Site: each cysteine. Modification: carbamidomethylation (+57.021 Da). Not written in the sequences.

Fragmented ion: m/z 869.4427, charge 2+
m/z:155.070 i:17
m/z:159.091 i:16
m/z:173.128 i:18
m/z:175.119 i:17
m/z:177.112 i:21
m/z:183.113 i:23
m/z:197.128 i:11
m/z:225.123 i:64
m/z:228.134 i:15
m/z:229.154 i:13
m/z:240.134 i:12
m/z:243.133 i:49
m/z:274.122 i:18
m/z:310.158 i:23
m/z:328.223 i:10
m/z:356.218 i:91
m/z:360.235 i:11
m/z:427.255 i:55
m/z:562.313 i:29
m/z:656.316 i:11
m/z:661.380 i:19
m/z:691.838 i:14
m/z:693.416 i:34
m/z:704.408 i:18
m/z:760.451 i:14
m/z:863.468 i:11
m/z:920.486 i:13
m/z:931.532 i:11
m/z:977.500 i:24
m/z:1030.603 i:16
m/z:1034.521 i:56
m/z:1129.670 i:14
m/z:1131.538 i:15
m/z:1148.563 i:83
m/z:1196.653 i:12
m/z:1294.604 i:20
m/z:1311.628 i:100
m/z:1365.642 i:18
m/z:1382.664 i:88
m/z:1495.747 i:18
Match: (ac)-SILAYNGGCVVAMRGK
Confidence: 99%
Runners-up: none
PTMs: acetylation on the N-terminus
Monoisotopic mass: 1736.8702 Da
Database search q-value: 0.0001
Observed mass: 1736.871 Da
Assigned peaks: y12 = 1311.628, b3 = 356.218, y13 = 1382.664, y11 = 1148.563, b2-H2O = 225.123, y10 = 1034.521, b4 = 427.255, b2 = 243.133, y5 = 562.313, y9 = 977.500, y12-NH3 = 1294.604, y6 = 661.380, y14 = 1495.747, y13-NH3 = 1365.642, y11-NH3 = 1131.538, y7 = 760.451, y13++ = 691.838, y8 = 920.486, y3 = 360.235, y12++ = 656.316, a3 = 328.223

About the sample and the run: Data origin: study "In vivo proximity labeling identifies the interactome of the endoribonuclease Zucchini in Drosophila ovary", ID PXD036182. Taxonomy: Drosophila melanogaster. Recorded for this sample: material: ovary; genotype: transgenic Zucchini-TurboID; treatment: bait: Zucchini-TurboID; extract: streptavidin-enriched biotinylated peptides. The protein sample was treated with trypsin for digestion. Measured on Orbitrap Eclipse (HCD).